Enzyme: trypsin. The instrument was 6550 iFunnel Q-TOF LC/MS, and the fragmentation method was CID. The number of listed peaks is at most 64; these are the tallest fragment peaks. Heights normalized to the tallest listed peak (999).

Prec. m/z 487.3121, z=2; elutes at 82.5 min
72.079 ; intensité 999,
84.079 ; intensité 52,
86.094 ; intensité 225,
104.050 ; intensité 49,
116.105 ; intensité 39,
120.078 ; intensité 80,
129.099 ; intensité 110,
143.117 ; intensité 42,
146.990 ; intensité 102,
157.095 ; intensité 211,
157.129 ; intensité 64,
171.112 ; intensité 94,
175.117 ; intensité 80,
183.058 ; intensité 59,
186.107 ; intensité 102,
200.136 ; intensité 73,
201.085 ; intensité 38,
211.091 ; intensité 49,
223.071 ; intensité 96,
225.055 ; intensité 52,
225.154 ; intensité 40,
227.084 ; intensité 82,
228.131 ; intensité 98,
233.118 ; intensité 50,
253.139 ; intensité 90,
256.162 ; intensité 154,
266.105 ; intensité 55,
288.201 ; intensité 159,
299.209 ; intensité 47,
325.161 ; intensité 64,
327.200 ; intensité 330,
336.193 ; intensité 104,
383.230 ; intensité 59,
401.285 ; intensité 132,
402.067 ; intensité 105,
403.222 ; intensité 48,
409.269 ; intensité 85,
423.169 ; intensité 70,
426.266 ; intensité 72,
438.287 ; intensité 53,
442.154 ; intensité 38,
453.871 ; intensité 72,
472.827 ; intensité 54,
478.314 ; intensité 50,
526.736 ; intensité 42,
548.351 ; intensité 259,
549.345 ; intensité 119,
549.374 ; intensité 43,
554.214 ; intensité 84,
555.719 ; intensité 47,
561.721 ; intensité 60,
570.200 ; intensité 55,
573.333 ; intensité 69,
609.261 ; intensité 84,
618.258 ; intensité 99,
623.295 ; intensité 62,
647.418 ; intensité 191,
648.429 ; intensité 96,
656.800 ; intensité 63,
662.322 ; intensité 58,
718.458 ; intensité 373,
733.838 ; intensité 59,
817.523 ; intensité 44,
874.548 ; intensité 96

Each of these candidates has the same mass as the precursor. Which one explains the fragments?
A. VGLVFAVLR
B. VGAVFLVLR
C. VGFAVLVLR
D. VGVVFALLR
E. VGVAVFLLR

Answer: E (VGVAVFLLR).

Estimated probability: 0.99
Fragment ions: [(72.079, "Imm-V"), (86.094, "Imm-L/I"), (120.078, "Imm-F"), (129.099, "a2"), (143.117, "internal VA-CO"), (157.095, "b2"), (171.112, "internal VA"), (175.117, "y1"), (228.131, "internal GVA"), (256.162, "b3"), (288.201, "y2"), (327.200, "b4"), (401.285, "y3"), (409.269, "y7++"), (426.266, "b5"), (548.351, "y4"), (573.333, "b6"), (647.418, "y5"), (718.458, "y6"), (817.523, "y7"), (874.548, "y8")]